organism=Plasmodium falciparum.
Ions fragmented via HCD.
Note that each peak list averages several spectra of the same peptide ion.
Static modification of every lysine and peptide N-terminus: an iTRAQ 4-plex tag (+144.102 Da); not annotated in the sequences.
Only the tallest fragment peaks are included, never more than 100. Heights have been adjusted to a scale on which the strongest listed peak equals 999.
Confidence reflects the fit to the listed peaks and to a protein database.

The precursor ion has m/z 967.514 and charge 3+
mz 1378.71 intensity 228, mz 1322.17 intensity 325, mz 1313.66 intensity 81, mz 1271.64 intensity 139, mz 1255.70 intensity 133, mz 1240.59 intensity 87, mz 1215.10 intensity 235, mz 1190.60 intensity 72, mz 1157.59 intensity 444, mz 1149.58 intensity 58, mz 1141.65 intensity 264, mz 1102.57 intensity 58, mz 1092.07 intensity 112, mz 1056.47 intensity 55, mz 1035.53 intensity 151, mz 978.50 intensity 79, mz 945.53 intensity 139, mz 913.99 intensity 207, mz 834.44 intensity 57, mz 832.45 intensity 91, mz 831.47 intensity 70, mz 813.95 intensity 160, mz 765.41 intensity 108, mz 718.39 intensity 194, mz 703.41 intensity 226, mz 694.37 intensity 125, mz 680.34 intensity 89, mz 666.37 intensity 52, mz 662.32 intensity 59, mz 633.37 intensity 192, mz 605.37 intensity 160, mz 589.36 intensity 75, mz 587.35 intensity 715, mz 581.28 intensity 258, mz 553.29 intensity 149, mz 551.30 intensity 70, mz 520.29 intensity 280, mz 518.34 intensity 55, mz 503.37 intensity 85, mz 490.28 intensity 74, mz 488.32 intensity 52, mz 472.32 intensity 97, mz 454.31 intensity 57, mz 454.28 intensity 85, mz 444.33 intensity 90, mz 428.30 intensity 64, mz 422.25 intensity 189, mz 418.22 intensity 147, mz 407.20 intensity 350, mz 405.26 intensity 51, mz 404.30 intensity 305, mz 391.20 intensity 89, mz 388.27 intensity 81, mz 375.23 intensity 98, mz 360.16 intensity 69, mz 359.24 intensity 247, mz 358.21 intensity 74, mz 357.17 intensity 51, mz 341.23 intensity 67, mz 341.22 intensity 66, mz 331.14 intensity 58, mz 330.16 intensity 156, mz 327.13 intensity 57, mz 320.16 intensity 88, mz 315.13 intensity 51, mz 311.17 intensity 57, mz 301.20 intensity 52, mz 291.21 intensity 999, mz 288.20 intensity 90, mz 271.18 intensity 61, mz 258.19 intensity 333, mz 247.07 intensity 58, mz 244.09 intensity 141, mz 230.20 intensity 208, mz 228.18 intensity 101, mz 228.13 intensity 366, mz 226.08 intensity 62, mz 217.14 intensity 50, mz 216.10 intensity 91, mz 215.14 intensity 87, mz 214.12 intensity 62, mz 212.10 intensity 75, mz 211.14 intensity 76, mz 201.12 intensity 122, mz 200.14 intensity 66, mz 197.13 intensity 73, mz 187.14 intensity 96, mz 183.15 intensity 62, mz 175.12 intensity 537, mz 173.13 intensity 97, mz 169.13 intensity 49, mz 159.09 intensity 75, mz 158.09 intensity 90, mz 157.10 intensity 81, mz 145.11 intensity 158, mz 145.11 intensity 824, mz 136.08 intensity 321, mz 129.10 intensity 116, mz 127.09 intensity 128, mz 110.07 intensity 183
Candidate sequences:
#1 ITIDMINEAEQSRNPVLENTISLR 0.99
Modifications: only the fixed ones
Formula: C120[13C]3H210N35[15N]O42S
Calculated monoisotopic mass: 2899.5195 Da
Intensity explained: 48%
Backbone bonds with an ion: 18 of 23
Stretches of unproven order: N7-E8, A9-E10, Q11-R13, P15-V16
Ion assignments: 145.11 = cleaved tag, 158.09 = y1-NH3, 175.12 = y1, 230.20 = a1, 258.19 = b1, 271.18 = y2-NH3, 288.20 = y2, 311.17 = internal NPV, 315.13 = internal NEA, 330.16 = internal TID, 341.23 = b2-H2O, 357.17 = internal INE, 358.21 = y3-NH3, 359.24 = b2, 360.16 = internal IDM, 375.23 = y3, 444.33 = a3, 454.31 = b3-H2O, 472.32 = b3, 488.32 = y4, 553.29 = internal PVLEN, 587.35 = b4, 589.36 = y5, 703.41 = y6, 718.39 = b5, 813.95 = y14(2+), 831.47 = b6, 832.45 = y7, 913.99 = y16(2+), 978.50 = b16(2+), 1035.53 = y18(2+), 1092.07 = y19(2+), 1141.65 = y10, 1157.59 = y20(2+), 1215.10 = y21(2+), 1255.70 = y11, 1271.64 = y22(2+), 1313.66 = y23-NH3(2+), 1322.17 = y23(2+)